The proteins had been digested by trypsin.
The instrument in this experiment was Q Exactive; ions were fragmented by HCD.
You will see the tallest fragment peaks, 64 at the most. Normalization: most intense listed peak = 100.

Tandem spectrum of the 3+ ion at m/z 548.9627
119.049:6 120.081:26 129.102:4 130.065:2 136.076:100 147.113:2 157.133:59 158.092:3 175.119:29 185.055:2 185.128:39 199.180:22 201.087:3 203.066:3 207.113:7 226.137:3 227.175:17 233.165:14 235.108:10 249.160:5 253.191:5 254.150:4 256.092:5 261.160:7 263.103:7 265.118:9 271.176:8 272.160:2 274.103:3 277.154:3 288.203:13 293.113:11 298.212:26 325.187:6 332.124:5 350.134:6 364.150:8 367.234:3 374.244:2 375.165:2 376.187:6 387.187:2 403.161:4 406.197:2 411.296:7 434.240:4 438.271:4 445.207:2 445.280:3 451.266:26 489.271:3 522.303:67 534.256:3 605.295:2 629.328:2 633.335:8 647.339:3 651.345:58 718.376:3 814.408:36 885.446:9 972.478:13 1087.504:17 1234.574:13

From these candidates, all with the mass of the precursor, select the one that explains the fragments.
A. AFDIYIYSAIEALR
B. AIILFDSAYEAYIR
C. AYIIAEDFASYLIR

B: AIILFDSAYEAYIR.

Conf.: 99%
Labelled peaks: 136.076 [Y immonium] | 522.303 [y4+] | 157.133 [a2+] | 651.345 [y5+] | 185.128 [b2+] | 814.408 [y6+] | 175.119 [y1+] | 298.212 [b3+] | 120.081 [F immonium] | 451.266 [y3+] | 199.180 [int(II-CO)] | 1087.504 [y9+] | 227.175 [int(II)] | 233.165 [int(LF-CO)] | 972.478 [y8+] | 288.203 [y2+] | 1234.574 [y10+] | 293.113 [int(YE)] | 235.108 [int(AY)] | 265.118 [int(YE-CO)] | 885.446 [y7+] | 271.176 [y2-NH3+] | 364.150 [int(AYE)] | 633.335 [y5-H2O+] | 261.160 [int(LF)] | 207.113 [int(AY-CO)] | 263.103 [int(FD)] | 411.296 [b4+] | 376.187 [int(LFD)] | 350.134 [int(FDS)] | 332.124 [int(FDS-H2O)] | 249.160 [int(YI-CO)] | 256.092 [int(DSA-H2O)] | 434.240 [y3-NH3+] | 274.103 [int(DSA)] | 489.271 [int(ILFD)] | 203.066 [int(DS)] | 158.092 [y1-NH3+] | 226.137 [y3++] | 201.087 [int(EA)] | 277.154 [int(YI)] | 185.055 [int(DS-H2O)] | 374.244 [int(ILF)]